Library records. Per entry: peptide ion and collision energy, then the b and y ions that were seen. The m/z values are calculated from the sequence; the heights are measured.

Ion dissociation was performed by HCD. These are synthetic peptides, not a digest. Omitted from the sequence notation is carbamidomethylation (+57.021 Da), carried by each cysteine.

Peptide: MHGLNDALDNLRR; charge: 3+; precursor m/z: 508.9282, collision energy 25
(175.119,20) y1
(269.107,300) b2
(279.677,50) y4++
(326.128,20) b3
(429.251,90) y7++
(543.786,40) y9++
(558.347,10) y4
(600.328,50) y10++
(628.839,999) y11++
(668.282,20) b6
(697.368,190) y12++

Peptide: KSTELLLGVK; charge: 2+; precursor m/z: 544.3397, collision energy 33
(147.113,680) y1
(216.134,170) b2
(246.181,170) y2
(303.203,638) y3
(317.182,21) b3
(393.242,21) b7++
(416.287,468) y4
(446.225,43) b4
(529.371,234) y5
(559.309,85) b5
(642.455,234) y6
(672.393,170) b6
(771.497,170) y7
(785.477,64) b7
(842.498,170) b8
(872.545,489) y8
(941.567,170) b9
(959.577,999) y9

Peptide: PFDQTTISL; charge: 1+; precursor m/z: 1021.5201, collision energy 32
(245.128,380) b2
(360.155,949) b3
(488.214,999) b4
(589.262,360) b5
(690.309,330) b6
(803.393,120) b7
(890.425,100) b8

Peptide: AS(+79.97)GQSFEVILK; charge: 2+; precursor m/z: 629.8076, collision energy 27
(147.113,230) y1
(239.043,60) b2
(260.197,320) y2
(373.281,180) y3
(424.123,20) b4
(472.349,150) y4
(482.279,60) y8++
(601.392,260) y5
(748.460,420) y6
(835.492,999) y7
(963.551,110) y8
(1020.572,90) y9

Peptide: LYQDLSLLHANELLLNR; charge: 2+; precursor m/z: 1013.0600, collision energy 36
(175.119,260) y1
(277.155,310) b2
(289.162,160) y2
(402.246,210) y3
(405.213,130) b3
(515.330,210) y4
(520.240,360) b4
(540.301,220) y9++
(596.844,30) y10++
(628.414,330) y5
(633.324,70) b5
(696.902,30) y12++
(720.356,70) b6
(753.444,30) y13++
(757.457,110) y6
(810.957,10) y14++
(833.440,40) b7
(871.500,340) y7
(942.537,759) y8
(946.524,20) b8
(956.518,20) y16++
(1079.596,999) y9
(1083.583,30) b9
(1154.620,20) b10
(1192.680,509) y10
(1305.764,190) y11
(1392.796,350) y12
(1397.706,20) b12
(1505.880,90) y13
(1510.790,20) b13
(1620.907,110) y14
(1748.965,30) y15

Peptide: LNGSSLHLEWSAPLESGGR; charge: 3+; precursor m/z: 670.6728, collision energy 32
(175.119,30) y1
(228.134,120) b2
(285.156,30) b3
(289.162,50) y3
(358.190,529) y7++
(376.194,230) y4
(393.709,40) y8++
(505.237,350) y5
(612.804,20) b11++
(618.321,270) y6
(648.323,10) b12++
(696.849,10) b13++
(709.363,70) b7
(715.373,999) y7
(719.857,70) y13++
(776.399,10) y14++
(786.410,160) y8
(819.915,10) y15++
(822.447,40) b8
(863.431,20) y16++
(873.442,190) y9
(891.942,140) y17++
(948.964,100) y18++
(951.489,70) b9
(1059.522,130) y10
(1137.569,30) b10
(1188.564,120) y11
(1224.601,30) b11
(1295.638,40) b12
(1301.648,80) y12
(1438.707,30) y13

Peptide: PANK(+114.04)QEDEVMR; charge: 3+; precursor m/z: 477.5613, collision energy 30
(169.097,180) b2
(175.119,350) y1
(203.118,30) y3++
(263.143,140) b4++
(267.639,20) y4++
(283.140,170) b3
(306.159,450) y2
(325.152,20) y5++
(327.172,110) b5++
(391.693,70) b6++
(405.228,629) y3
(449.207,50) b7++
(513.728,20) b8++
(525.278,140) b4
(534.270,749) y4
(574.772,90) y8++
(631.793,30) y9++
(649.297,999) y5
(653.337,160) b5
(667.312,30) y10++
(778.340,579) y6
(782.379,30) b6
(897.406,20) b7
(906.399,120) y7
(1026.449,20) b8

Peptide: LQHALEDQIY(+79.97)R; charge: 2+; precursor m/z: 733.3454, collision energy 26
(175.119,40) y1
(242.150,80) b2
(379.209,190) b3
(418.149,40) y2
(450.246,120) b4
(531.233,30) y3
(563.330,80) b5
(612.774,999) y9++
(659.291,60) y4
(676.803,40) y10++
(692.373,40) b6
(774.318,90) y5
(807.400,50) b7
(903.361,120) y6
(935.458,10) b8
(1016.445,240) y7
(1048.542,20) b9
(1087.482,260) y8
(1224.541,170) y9

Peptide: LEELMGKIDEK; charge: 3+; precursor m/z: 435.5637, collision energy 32
(147.113,968) y1
(243.134,853) b2
(276.155,864) y2
(345.195,62) y6++
(372.177,416) b3
(391.182,416) y3
(410.715,260) y7++
(467.257,208) y8++
(504.266,375) y4
(531.779,177) y9++
(596.300,187) y10++
(632.361,104) y5
(689.383,999) y6
(801.417,62) b7
(820.423,905) y7
(933.507,239) y8

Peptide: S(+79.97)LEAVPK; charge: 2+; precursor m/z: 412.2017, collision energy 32
(147.113,150) y1
(244.166,999) y2
(281.090,10) b2
(343.234,70) y3
(410.132,20) b3
(414.271,120) y4
(543.314,280) y5
(656.398,40) y6

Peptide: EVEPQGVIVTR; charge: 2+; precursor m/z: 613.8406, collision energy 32
(175.119,70) y1
(229.118,190) b2
(276.167,90) y2
(358.161,40) b3
(375.235,170) y3
(386.737,20) y7++
(435.264,659) y8++
(488.319,380) y4
(587.388,80) y5
(644.409,579) y6
(772.468,200) y7
(869.520,999) y8
(998.563,150) y9

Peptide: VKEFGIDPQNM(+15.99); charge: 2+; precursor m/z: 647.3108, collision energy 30
(166.053,460) y1
(228.171,200) b2
(280.096,739) y2
(357.213,150) b3
(395.211,20) b7++
(408.155,70) y3
(504.282,120) b4
(505.208,999) y4
(561.303,80) b5
(620.234,470) y5
(674.387,549) b6
(789.414,799) b7
(886.467,30) b8
(937.408,50) y8
(1014.525,300) b9
(1128.568,120) b10
(1194.546,30) y10

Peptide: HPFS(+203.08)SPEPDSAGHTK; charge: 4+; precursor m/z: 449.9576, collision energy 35
(147.113,579) y1
(235.119,999) b2
(239.117,120) y7+++
(248.160,519) y2
(385.219,230) y3
(406.698,360) y8++
(442.241,270) y4
(513.278,240) y5
(600.310,699) y6
(715.337,400) y7
(812.390,859) y8